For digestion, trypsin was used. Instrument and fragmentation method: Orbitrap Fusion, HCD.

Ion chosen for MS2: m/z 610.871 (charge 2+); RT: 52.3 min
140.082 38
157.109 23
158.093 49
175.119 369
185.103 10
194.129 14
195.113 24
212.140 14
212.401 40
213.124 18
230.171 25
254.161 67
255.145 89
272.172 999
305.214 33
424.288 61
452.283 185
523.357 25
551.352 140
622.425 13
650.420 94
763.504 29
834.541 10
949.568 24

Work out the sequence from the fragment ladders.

With a charge of 2+, the precursor at m/z 610.871 amounts to 1219.727 Da as a neutral molecule.

b ladder as read from the N-terminus, with a proton (1.007) as the base:
b1 452.283: +451.276 = F with the terminal +304.21
b2 551.352: +99.069 = V
b3 650.420: +99.068 = V
b4 763.504: +113.084 = L/I
b5 834.541: +71.037 = A
b6 949.568: +115.027 = D
From: last b ion; to: whole peptide (MH+ - H2O); difference: 253.16 = possibly P + R (order not shown)

What the steps support is [+304.2071]-FVVLAD(253.16 Da); they leave the rest open. Mass does not tell L from I, so L stands for either.

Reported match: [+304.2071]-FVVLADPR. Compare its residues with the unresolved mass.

253.16: PR, 253.154 by calculation
Its calculated mass is 1219.725 Da, and the precursor gives 1219.727.

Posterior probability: 99%
Fragment ions:
175.12	y_1+
272.17	y_2+
452.28	b_1+
551.35	b_2+
650.42	b_3+
763.50	b_4+
834.54	b_5+
949.57	b_6+
157.11	y_1-H2O+
158.09	y_1-NH3+
254.16	y_2-H2O+
255.15	y_2-NH3+
424.29	a_1+
523.36	a_2+
622.43	a_3+
305.21	cleaved tag